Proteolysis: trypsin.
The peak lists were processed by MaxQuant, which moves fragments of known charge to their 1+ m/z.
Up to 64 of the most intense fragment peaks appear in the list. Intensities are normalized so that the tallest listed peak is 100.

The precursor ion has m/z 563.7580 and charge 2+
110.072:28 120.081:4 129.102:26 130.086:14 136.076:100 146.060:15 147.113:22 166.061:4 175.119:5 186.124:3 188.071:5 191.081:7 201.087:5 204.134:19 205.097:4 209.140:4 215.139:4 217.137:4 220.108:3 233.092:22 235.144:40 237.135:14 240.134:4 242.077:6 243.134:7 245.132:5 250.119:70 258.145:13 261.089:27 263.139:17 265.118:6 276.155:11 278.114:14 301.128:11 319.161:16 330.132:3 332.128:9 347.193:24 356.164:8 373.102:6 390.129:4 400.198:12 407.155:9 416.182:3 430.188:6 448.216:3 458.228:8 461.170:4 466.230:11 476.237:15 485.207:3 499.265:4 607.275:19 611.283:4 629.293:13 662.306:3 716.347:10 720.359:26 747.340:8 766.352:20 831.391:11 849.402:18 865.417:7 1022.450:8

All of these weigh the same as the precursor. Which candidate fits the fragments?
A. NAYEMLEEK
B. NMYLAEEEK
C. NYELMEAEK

Answer C: NYELMEAEK.

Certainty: high
Peak assignments:
imm. Y	136.076
a2	250.119
b2-17	261.089
y6	720.359
y1-18	129.102
y3	347.193
y1	147.113
y5	607.275
y7	849.402
y4	476.237
y1-17	130.086
b2	278.114
y2-18	258.145
y7-18	831.391
y2	276.155
b3	407.155
int. MEA	332.128
y4-18	458.228
int. EL	243.134
int. LM	245.132
int. EA	201.087
int. EL-28	215.139
int. LM-28	217.137
int. MEAE	461.170
b3-17	390.129
int. EAE	330.132